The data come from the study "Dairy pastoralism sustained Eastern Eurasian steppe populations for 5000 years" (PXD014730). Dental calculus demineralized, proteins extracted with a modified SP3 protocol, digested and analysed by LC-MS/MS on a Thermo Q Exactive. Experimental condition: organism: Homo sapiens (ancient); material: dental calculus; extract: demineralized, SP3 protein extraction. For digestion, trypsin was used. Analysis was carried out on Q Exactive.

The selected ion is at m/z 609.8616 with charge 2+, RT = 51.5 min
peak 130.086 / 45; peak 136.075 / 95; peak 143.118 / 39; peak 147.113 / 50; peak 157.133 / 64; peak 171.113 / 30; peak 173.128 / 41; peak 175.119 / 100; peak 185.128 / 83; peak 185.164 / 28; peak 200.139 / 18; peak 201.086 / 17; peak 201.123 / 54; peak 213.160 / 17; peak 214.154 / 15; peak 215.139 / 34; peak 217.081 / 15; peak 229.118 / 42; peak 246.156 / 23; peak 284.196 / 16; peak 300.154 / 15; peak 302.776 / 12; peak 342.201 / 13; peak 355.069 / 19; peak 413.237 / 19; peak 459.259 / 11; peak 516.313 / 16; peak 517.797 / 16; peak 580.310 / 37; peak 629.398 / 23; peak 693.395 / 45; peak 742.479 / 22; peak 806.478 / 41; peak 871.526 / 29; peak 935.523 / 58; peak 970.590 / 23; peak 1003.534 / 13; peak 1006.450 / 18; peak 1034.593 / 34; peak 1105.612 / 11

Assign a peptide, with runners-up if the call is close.
- IAVELLAM(ox)SKK (confidence 0.99)

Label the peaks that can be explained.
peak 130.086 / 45 y_1-NH3; peak 136.075 / 95 none; peak 143.118 / 39 int. AV-CO; peak 147.113 / 50 y_1; peak 157.133 / 64 a_2; peak 171.113 / 30 int. AV; peak 173.128 / 41 none; peak 175.119 / 100 none; peak 185.128 / 83 b_2; peak 185.164 / 28 none; peak 200.139 / 18 none; peak 201.086 / 17 none; peak 201.123 / 54 int. VE-CO; peak 213.160 / 17 none; peak 214.154 / 15 none; peak 215.139 / 34 none; peak 217.081 / 15 none; peak 229.118 / 42 int. VE; peak 246.156 / 23 none; peak 284.196 / 16 b_3; peak 300.154 / 15 int. AVE; peak 302.776 / 12 none; peak 342.201 / 13 int. VEL; peak 355.069 / 19 none; peak 413.237 / 19 b_4; peak 459.259 / 11 y_8-H2O²⁺; peak 516.313 / 16 y_5-CH4SO; peak 517.797 / 16 y_9²⁺; peak 580.310 / 37 y_5; peak 629.398 / 23 y_6-CH4SO; peak 693.395 / 45 y_6; peak 742.479 / 22 y_7-CH4SO; peak 806.478 / 41 y_7; peak 871.526 / 29 y_8-CH4SO; peak 935.523 / 58 y_8; peak 970.590 / 23 y_9-CH4SO; peak 1003.534 / 13 none; peak 1006.450 / 18 none; peak 1034.593 / 34 y_9; peak 1105.612 / 11 none

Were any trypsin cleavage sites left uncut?
The count is 1, after K10.

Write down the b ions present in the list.
b2, b3 and b4.

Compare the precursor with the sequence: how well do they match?
The calculated m/z equals 609.8599; accordingly, the error equals +2.7 ppm.